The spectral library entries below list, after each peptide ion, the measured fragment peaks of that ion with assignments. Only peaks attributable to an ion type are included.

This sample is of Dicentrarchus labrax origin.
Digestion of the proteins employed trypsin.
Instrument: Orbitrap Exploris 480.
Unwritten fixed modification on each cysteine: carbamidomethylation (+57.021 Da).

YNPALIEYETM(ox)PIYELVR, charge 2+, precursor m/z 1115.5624
(136.076, 0.40) <imm(Y)>
(141.102, 0.17) <internal PA-CO>
(169.097, 0.58) <internal PA>
(175.119, 0.25) <y1>
(212.103, 0.16) <internal NP>
(278.114, 0.61) <b2>
(282.181, 0.87) <internal PAL>
(283.140, 0.16) <internal NPA>
(375.166, 0.15) <b3>
(395.265, 0.24) <internal PALI>
(396.222, 0.15) <internal NPAL>
(429.177, 0.24) <b4-NH3>
(446.202, 0.55) <b4>
(516.315, 0.15) <y4>
(524.307, 0.22) <internal PALIE>
(542.260, 0.43) <b5-NH3>
(559.287, 0.42) <b5>
(672.375, 0.18) <b6>
(679.379, 0.17) <y5>
(889.515, 1.00) <y7>
(972.547, 0.15) <y8-CH4SO>
(1036.556, 0.19) <y8>
(1073.604, 0.33) <y9-CH4SO>
(1137.596, 0.33) <y9>
(1202.641, 0.40) <y10-CH4SO>
(1266.634, 0.39) <y10>
(1365.707, 0.56) <y11-CH4SO>
(1429.705, 0.53) <y11>
(1494.748, 0.84) <y12-CH4SO>
(1558.747, 0.76) <y12>
(1607.836, 0.58) <y13-CH4SO>
(1671.839, 0.49) <y13>
(1784.907, 0.16) <y14>
Certainty: 0.99

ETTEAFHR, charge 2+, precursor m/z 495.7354
(175.119, 0.54) <y1>
(203.103, 0.41) <a2>
(213.087, 0.29) <b2-H2O>
(231.097, 0.28) <b2>
(312.178, 0.40) <y2>
(314.135, 0.14) <b3-H2O>
(321.161, 0.16) <y5-H2O^2+>
(371.686, 0.12) <y6-H2O^2+>
(380.691, 0.17) <y6^2+>
(431.212, 0.21) <y7^2+>
(459.247, 0.59) <y3>
(486.731, 0.24) <p-H2O^2+>
(530.284, 1.00) <y4>
(659.327, 0.61) <y5>
(760.373, 0.79) <y6>
Certainty: 0.99

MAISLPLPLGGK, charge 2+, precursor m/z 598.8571
(129.102, 0.52) <y1-H2O>
(130.086, 0.14) <y1-NH3>
(147.113, 0.30) <y1>
(173.129, 0.08) <internal IS-CO>
(175.090, 0.30) <a2>
(183.149, 0.29) <internal LP-CO>
(201.124, 0.12) <internal IS>
(203.085, 0.52) <b2>
(211.145, 0.12) <internal LP>
(261.156, 0.08) <y3>
(316.168, 0.12) <b3>
(325.187, 0.09) <internal PLGG>
(385.190, 0.30) <b4-H2O>
(403.202, 0.11) <b4>
(471.292, 0.72) <y5>
(681.429, 1.00) <y7>
(794.518, 0.11) <y8>
(881.546, 0.36) <y9>
(994.623, 0.13) <y10>
Certainty: 0.99

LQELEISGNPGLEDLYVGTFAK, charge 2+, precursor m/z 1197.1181
(225.123, 0.11) <b2-NH3>
(242.150, 0.41) <b2>
(243.132, 0.15) <internal EL>
(258.109, 0.13) <internal QE>
(354.166, 0.14) <b3-NH3>
(371.192, 0.50) <b3>
(372.180, 0.19) <internal ELE>
(467.249, 0.09) <b4-NH3>
(484.279, 0.15) <b4>
(485.262, 0.10) <internal ELEI>
(500.234, 0.15) <internal QELE>
(523.288, 0.34) <y5>
(613.319, 0.25) <b5>
(622.357, 0.23) <y6>
(726.408, 0.10) <b6>
(785.418, 0.21) <y7>
(898.508, 0.14) <y8>
(1013.534, 0.13) <y9>
(1142.565, 0.16) <y10>
(1312.673, 0.11) <y12>
(1391.721, 0.09) <y13-H2O>
(1409.732, 1.00) <y13>
(1523.771, 0.10) <y14>
(1580.797, 0.24) <y15>
(1667.834, 0.46) <y16>
(1780.922, 0.18) <y17>
(1909.969, 0.08) <y18>
(1910.949, 0.09) <b18-NH3>
Certainty: 0.99